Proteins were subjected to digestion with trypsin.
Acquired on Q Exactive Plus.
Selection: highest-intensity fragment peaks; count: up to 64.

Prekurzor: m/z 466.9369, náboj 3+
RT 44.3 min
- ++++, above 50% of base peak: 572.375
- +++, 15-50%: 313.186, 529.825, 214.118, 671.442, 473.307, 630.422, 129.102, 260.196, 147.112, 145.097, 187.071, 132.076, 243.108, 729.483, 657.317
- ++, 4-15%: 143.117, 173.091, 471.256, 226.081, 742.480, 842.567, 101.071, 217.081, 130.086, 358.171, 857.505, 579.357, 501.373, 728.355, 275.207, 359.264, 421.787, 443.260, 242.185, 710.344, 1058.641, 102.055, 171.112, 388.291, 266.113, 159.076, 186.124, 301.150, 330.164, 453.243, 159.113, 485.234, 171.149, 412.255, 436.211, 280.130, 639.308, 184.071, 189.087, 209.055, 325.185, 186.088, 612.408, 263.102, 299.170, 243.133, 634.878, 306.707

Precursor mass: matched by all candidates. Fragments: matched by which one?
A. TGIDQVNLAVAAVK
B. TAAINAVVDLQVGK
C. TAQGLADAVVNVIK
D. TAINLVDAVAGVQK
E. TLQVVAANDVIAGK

TAQGLADAVVNVIK, option C.

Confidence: secure, 99%
Ions assigned: 147.112 is y1+, 260.196 is y2+, 359.264 is y3+, 473.307 is y4+, 572.375 is y5+, 671.442 is y6+, 742.480 is y7+, 857.505 is y8+, 173.091 is b2+, 301.150 is b3+, 358.171 is b4+, 471.256 is b5+, 657.317 is b7+, 728.355 is b8+, 129.102 is y1-H2O+, 130.086 is y1-NH3+, 242.185 is y2-H2O+, 453.243 is b5-H2O+, 639.308 is b7-H2O+, 710.344 is b8-H2O+, 145.097 is a2+, 443.260 is a5+, 143.117 is internal GL-CO, 159.076 is internal AD-CO, 171.112 is internal GL, 186.088 is internal QG, 186.124 is internal VN-CO, 187.071 is internal AD, 214.118 is internal VN, 299.170 is internal QGL, 313.186 is internal VVN, 412.255 is internal VVNV, 101.071 is imm Q
Likely interfering peptide: NQVSELVELLKK/3 at m/z 467.28, with 243.108 is b2+, 275.207 is y2+, 388.291 is y3+, 501.373 is y4+, 729.483 is y6+, 842.567 is y7+, 1058.641 is y9+